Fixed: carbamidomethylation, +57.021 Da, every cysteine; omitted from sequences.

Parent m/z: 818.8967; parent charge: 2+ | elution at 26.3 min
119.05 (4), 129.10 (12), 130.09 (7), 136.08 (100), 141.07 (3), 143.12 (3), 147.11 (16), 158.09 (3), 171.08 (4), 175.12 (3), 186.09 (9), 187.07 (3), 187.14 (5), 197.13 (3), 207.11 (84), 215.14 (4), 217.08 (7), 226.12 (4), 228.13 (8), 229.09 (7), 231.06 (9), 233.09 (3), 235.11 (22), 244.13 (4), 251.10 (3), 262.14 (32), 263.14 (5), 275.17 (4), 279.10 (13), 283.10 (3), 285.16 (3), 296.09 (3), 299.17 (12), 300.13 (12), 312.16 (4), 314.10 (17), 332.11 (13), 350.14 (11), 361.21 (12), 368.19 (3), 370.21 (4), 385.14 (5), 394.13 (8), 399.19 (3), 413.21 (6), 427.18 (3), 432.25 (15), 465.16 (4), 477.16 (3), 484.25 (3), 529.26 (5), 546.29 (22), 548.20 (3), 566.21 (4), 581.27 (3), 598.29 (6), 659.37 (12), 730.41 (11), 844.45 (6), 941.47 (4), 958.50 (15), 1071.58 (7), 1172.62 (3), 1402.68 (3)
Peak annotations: y_1+ +K 147.11, y_2+ +D 262.14, y_3+ +V 361.21, y_4+ +A 432.25, y_5+ +N 546.29, y_6+ +L 659.37, y_7+ +A 730.41, y_8+ +N 844.45, y_9+ +N 958.50, y_10+ +L 1071.58, y_11+ +T 1172.62, y_13+ +DD 1402.68, b_2+ +AY 235.11, b_3+ +D 350.14, b_4+ +D 465.16, b_5+ +T 566.21, y_1-H2O+ 129.10, y_1-NH3+ 130.09, y_2-H2O+ 244.13, y_5-NH3+ 529.26, y_9-NH3+ 941.47, b_5-H2O+ 548.20, a_2+ 207.11, internal-NA-CO 158.09, internal-NA 186.09, internal-TL-CO 187.14, internal-TL-H2O 197.13, internal-TL 215.14, internal-DT 217.08, internal-LN 228.13, internal-NN 229.09, internal-DD 231.06, internal-YD-CO 251.10, internal-YD 279.10, internal-NAV 285.16, internal-NAL 299.17, internal-NNA 300.13, internal-DDT-H2O 314.10, internal-DDT 332.11, internal-ALNA 370.21, internal-YDD 394.13, internal-LNNA 413.21, imm. Y 136.08
Assignment: AYDDTLNNALNAVDK 99%
Modified residues: none; Molecular formula: C69H109N19O27; Calculated mass: 1635.7740 Da; Precursor mass error: +2.9 ppm; Share of listed intensity explained: 88%; Bonds covered: 13 of 14; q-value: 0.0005; Order not shown by the fragments: A1-Y2

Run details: Protein cleavage by trypsin. MS instrument: Q Exactive.